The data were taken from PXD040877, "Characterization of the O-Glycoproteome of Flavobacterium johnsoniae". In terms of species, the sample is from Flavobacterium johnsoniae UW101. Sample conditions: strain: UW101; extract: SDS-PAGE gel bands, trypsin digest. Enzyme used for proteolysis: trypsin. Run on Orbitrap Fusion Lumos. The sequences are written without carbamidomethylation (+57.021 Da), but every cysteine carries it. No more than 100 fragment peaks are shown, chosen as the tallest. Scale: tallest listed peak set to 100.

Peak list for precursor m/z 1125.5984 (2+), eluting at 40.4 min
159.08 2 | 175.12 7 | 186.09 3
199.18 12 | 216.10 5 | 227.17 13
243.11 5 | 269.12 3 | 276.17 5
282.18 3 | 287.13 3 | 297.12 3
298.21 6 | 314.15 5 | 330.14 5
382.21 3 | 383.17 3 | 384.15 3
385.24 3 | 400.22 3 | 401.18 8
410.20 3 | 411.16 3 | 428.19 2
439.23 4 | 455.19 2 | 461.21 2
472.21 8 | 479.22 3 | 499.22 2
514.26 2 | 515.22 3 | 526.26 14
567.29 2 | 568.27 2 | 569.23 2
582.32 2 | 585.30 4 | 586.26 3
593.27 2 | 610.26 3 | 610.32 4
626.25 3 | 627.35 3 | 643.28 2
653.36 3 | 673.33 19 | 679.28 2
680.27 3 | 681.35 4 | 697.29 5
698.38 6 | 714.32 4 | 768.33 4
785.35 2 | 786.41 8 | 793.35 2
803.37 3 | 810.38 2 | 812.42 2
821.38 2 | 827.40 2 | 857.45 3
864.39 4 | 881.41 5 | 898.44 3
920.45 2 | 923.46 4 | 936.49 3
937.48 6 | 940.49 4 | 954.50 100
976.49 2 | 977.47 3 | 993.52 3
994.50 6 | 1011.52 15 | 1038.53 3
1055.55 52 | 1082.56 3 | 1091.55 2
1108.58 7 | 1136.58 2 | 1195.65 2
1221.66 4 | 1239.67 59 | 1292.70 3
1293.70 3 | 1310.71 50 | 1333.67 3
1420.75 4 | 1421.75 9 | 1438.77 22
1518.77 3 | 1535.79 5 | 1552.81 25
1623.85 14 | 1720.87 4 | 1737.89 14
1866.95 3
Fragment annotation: {"175.12": "y1 +R", "276.17": "y2 +T", "439.23": "y3 +Y", "526.26": "y4 +S", "673.33": "y5 +F", "786.41": "y6 +L", "857.45": "y7 +A", "954.50": "y8 +P", "1055.55": "y9 +T", "1239.67": "y11 +LA", "1310.71": "y12 +A", "1438.77": "y13 +Q", "1552.81": "y14 +N", "1623.85": "y15 +A", "1737.89": "y16 +N", "227.17": "b2 +II", "298.21": "b3 +A", "385.24": "b4 +S", "627.35": "b6 +QN", "698.38": "b7 +A", "812.42": "b8 +N", "940.49": "b9 +Q", "1011.52": "b10 +A", "1195.65": "b12 +LA", "936.49": "y8-18", "937.48": "y8-17", "1038.53": "y9-17", "1108.58": "y10-18", "1221.66": "y11-18", "1292.70": "y12-18", "1420.75": "y13-18", "1421.75": "y13-17", "1535.79": "y14-17", "1720.87": "y16-17", "610.32": "b6-17", "681.35": "b7-17", "923.46": "b9-17", "993.52": "b10-18", "994.50": "b10-17", "199.18": "a2", "159.08": "internal-AS", "186.09": "internal-NA", "216.10": "internal-SQ", "243.11": "internal-QN", "269.12": "internal-ASQ-18", "282.18": "internal-PAL", "287.13": "internal-ASQ", "314.15": "internal-QNA", "330.14": "internal-SQN", "400.22": "internal-IASQ", "401.18": "internal-ASQN", "428.19": "internal-QNAN", "1293.70": "y12-18 isotope"}
Proposed sequence: IIASQNANQALATPALFSYTR (very strong, 99%)
Monoisotopic mass: 2249.1804 Da | Precursor error: +0.8 ppm | Intensity explained: 81% | Backbone bonds with an ion: 18 of 20 | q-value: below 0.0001 | Protein: YD repeat protein (Fjoh_0606, A5FMC0) | Position in protein: 2250-2270 | Taxon: Flavobacterium johnsoniae | Observed mass: 2249.182 Da